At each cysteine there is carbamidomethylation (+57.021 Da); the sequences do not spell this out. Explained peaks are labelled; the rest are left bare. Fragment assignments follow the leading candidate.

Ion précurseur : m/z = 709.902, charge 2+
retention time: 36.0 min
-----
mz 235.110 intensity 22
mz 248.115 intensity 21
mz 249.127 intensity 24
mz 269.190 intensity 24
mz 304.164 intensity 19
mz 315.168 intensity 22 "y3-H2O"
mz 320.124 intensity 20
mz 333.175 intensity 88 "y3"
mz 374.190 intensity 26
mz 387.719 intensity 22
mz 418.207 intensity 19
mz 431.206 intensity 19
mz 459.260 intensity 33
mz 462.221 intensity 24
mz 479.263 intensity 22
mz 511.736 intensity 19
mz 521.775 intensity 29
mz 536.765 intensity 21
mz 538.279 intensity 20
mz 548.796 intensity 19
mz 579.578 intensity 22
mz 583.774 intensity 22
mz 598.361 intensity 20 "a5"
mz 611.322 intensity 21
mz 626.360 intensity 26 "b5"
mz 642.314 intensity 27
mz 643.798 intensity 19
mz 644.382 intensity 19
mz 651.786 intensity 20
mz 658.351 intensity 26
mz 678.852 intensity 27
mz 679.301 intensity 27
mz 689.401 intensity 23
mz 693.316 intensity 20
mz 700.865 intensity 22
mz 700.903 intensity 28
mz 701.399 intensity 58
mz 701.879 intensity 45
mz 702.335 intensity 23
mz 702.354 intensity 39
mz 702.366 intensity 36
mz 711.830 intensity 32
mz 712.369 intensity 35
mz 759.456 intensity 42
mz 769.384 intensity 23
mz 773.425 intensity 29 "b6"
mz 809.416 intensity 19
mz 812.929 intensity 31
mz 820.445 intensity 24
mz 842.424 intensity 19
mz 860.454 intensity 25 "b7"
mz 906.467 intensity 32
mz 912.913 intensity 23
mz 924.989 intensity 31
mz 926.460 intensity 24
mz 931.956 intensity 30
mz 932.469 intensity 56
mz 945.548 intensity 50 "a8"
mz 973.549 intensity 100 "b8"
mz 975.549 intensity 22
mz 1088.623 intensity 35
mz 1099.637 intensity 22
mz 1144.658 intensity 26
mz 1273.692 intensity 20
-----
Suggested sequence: RLEQVFSLIGEK (0.90)
Modified residues: none
Chemical formula: C64H107N17O19
Monoisotopic mass: 1417.7929 Da

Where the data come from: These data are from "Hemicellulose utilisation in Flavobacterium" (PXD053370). The specimen is from Flavobacterium sp. F52. Recorded for this sample: strain: DSM2064 (UW101); material: whole cells; medium: minimal A medium with xyloglucan. The proteins were cleaved with trypsin. The peptides were measured on Orbitrap Fusion.